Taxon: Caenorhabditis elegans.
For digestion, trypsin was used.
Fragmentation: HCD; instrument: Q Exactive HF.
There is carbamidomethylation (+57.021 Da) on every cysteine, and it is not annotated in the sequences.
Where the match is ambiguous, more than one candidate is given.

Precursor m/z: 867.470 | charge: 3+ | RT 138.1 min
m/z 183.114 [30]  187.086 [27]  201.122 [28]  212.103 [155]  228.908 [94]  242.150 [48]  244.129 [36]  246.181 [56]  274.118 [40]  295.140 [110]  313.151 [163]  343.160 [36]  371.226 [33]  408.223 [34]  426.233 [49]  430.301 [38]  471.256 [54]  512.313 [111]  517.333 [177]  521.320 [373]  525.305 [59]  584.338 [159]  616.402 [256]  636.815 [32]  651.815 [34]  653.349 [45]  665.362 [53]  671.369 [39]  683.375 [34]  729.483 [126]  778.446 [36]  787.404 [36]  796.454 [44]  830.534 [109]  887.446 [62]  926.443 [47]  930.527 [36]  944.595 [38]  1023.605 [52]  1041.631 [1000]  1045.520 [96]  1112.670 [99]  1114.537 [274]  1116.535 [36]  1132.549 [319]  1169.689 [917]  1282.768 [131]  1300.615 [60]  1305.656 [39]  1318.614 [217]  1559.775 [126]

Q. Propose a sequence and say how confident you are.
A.
* KDQVISDTGTSWLGAPNTIVSAIVK (99%)

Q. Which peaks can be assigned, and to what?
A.
m/z 183.11: int(IS-18)
m/z 201.12: int(IS)
m/z 212.10: int(PN)
m/z 242.15: int(LGA)
m/z 244.13: b2
m/z 246.18: y2
m/z 274.12: int(SW)
m/z 295.14: int(PNT-18)
m/z 313.15: int(PNT)
m/z 343.16: int(DQV)
m/z 371.23: int(IVSA)
m/z 426.23: int(PNTI)
m/z 430.30: y4
m/z 471.26: b4
m/z 512.31: y10-18^2
m/z 517.33: y5
m/z 521.32: y10^2
m/z 525.31: int(PNTIV)
m/z 584.34: b5
m/z 616.40: y6
m/z 671.37: b6
m/z 729.48: y7
m/z 778.45: y15^2
m/z 830.53: y8
m/z 887.45: b8
m/z 1023.61: y10-18
m/z 1041.63: y10
m/z 1045.52: b10
m/z 1112.67: y11
m/z 1114.54: b11-18
m/z 1132.55: b11
m/z 1169.69: y12
m/z 1282.77: y13
m/z 1300.62: b12-18
m/z 1318.61: b12
m/z 1559.78: b15

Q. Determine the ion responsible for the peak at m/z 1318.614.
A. What appears at m/z 1318.614 is b12, namely the first 12 residues (KDQVISDTGTSW), charge 1+.